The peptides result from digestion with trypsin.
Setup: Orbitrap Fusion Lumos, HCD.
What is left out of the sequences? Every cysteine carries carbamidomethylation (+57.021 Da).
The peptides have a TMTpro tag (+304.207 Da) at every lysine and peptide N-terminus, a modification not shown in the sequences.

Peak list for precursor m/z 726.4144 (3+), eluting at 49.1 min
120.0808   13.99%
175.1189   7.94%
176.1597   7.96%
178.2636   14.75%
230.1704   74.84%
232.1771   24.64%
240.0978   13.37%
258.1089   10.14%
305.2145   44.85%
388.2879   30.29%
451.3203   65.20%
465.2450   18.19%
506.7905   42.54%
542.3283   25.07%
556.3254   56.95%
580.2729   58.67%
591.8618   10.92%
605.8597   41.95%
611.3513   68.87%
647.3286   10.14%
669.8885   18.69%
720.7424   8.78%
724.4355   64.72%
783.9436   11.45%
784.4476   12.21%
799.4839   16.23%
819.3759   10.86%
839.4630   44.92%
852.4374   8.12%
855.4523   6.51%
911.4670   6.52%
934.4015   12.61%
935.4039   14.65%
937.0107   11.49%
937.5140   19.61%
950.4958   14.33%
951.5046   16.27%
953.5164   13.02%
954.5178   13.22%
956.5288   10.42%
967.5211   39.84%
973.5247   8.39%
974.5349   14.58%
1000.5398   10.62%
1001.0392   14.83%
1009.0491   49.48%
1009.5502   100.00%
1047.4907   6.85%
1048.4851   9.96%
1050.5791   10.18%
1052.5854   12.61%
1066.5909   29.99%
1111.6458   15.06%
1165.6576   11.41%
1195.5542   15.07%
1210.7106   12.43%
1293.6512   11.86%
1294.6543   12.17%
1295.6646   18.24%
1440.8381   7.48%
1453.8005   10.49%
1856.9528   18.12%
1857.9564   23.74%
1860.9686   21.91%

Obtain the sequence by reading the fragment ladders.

Precursor m/z = 726.4144, charge = 3+, neutral mass = 2176.221 Da.

y series, C-terminal residue first, counted from water plus a proton (19.018):
y1 451.3203: +432.3025 = K(+304.21)
y2 611.3513: +160.0310 = C(+57.02)
y3 724.4355: +113.0842 = L/I
y4 839.4630: +115.0275 = D
y5 967.5211: +128.0581 = Q
y6 1066.5909: +99.0698 = V
y7 1165.6576: +99.0667 = V
Final y -> MH+: 1011.57 = an unresolved gap

b ladder as read from the N-terminus, with a proton (1.007) as the base:
b1 465.2450: +464.2377 = C(+57.02) with the terminal +304.21
b2 580.2729: +115.0279 = D
b4 1111.6458: +531.3729 = a gap consistent with K(+304.21) + V
b5 1210.7106: +99.0648 = V
b7 1453.8005: +243.0899 = a gap consistent with D + Q, or E + N, or G + W
Subtracting water and the last b ion from MH+: 705.42 = an unresolved gap

The complement of y 1165.6576 lies 432.31 from b 580.2729: K(+304.21)

Calculated mass 2176.217 Da; matched peptide CDKVVQDLCK. The ladders do not distinguish L from I.

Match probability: 99%
Fragment ions: 611.3513 (y2) | 451.3203 (y1) | 724.4355 (y3) | 580.2729 (b2) | 556.3254 (b4++) | 839.4630 (y4) | 305.2145 (tag ion) | 506.7905 (b3++) | 605.8597 (b5++) | 967.5211 (y5) | 1066.5909 (y6) | 669.8885 (b6++) | 465.2450 (b1) | 951.5046 (y5-NH3 M+1) | 799.4839 (y8++) | 1111.6458 (b4) | 950.4958 (y5-NH3) | 1210.7106 (b5) | 784.4476 (b8++ M+1) | 783.9436 (b8++) | 1165.6576 (y7) | 1453.8005 (b7) | 720.7424 (precursor-NH3+++) | 855.4523 (b9-NH3++)